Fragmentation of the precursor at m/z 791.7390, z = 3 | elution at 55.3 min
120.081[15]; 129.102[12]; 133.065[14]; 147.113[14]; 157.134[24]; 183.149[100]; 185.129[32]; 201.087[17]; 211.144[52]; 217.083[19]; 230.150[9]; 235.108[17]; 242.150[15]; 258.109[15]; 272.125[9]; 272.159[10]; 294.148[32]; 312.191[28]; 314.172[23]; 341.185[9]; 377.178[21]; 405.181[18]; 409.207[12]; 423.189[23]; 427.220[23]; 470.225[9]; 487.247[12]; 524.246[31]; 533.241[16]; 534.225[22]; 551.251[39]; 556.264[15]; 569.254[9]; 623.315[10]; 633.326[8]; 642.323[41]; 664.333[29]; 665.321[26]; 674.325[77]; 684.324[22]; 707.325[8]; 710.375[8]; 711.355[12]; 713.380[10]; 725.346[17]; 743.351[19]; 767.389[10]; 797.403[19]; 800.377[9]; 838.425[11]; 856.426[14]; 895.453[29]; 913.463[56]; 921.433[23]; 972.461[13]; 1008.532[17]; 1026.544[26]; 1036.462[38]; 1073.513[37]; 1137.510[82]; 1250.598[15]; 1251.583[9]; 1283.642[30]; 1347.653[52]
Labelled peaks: 147.113 y1 +K, 294.148 y2 +M[Oxidation], 423.189 y3 +E, 551.251 y4 +Q, 664.333 y5 +I, 921.433 y7 +EQ, 1036.462 y8 +D, 1137.510 y9 +T, 569.254 y9²⁺, 1250.598 y10 +I, 1347.653 y11 +P, 674.325 y11²⁺, 185.129 b2 +LA, 314.172 b3 +E, 743.351 b7, 913.463 b9 +LG, 1026.544 b10 +L, 129.102 y1-H2O, 230.150 y2-CH4SO, 405.181 y3-H2O, 533.241 y4-H2O, 534.225 y4-NH3, 972.461 y8-CH4SO, 1073.513 y9-CH4SO, 1283.642 y11-CH4SO, 642.323 y11-CH4SO²⁺, 665.321 y11-H2O²⁺, 725.346 b7-H2O, 838.425 b8-H2O, 895.453 b9-H2O, 1008.532 b10-H2O, 157.134 a2, 183.149 int. LP-CO, 201.087 int. AE, 211.144 int. LP, 217.083 int. TD, 242.150 int. QI, 258.109 int. EQ, 272.125 int. AEA, 272.159 int. TLG, 312.191 int. PIT, 427.220 int. PITD, 556.264 int. PITDE, 684.324 int. PITDEQ
Assignment: LAEAEQTLGLPITDEQIQEM[Oxidation]K (0.99)
Backbone bonds with an ion: 14 of 20 | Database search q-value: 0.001 | Source protein: Adenylosuccinate lyase (ADSL, P30566) | Position in protein: 46-66 | Organism: Homo sapiens | Observed mass: 2372.195 Da

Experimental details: Material from Homo sapiens was analysed. The enzyme used for digestion was trypsin. Acquisition details: instrument Q Exactive, fragmentation HCD.